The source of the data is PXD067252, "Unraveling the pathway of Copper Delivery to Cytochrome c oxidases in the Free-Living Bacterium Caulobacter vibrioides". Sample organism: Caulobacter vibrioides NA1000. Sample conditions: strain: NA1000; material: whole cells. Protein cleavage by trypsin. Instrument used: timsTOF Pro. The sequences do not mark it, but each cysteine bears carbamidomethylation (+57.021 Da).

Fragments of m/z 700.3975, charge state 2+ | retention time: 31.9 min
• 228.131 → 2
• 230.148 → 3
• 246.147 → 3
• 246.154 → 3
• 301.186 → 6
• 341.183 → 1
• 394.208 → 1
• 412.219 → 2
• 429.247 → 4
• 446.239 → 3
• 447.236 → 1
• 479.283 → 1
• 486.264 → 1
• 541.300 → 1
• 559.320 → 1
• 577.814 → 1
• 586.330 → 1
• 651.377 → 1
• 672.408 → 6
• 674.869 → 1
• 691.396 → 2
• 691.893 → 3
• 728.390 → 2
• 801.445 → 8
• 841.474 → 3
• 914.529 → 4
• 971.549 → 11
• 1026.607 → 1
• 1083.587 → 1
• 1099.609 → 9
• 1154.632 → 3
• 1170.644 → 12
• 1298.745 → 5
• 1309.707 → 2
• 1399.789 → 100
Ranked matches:
  TKAQGLELIAEAR (99%)
PTMs: none
Calculated monoisotopic mass: 1398.7831 Da
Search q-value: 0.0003
Taxon: Caulobacter vibrioides
Order not shown by the fragments: A10-E11, A12-R13
Identified fragments:
ion	m/z
y2	246.154
y4	446.239
y5	559.320
y6	672.408
y7	801.445
y8	914.529
y9	971.549
y10	1099.609
y11	1170.644
y12	1298.745
b2	230.148
b3	301.186
b4	429.247
b5	486.264
b7	728.390
b8	841.474
b11	1154.632
b11(2+)	577.814
y5-H2O	541.300
b4-NH3	412.219
precursor-H2O(2+)	691.396
precursor-NH3(2+)	691.893
precursor	1399.789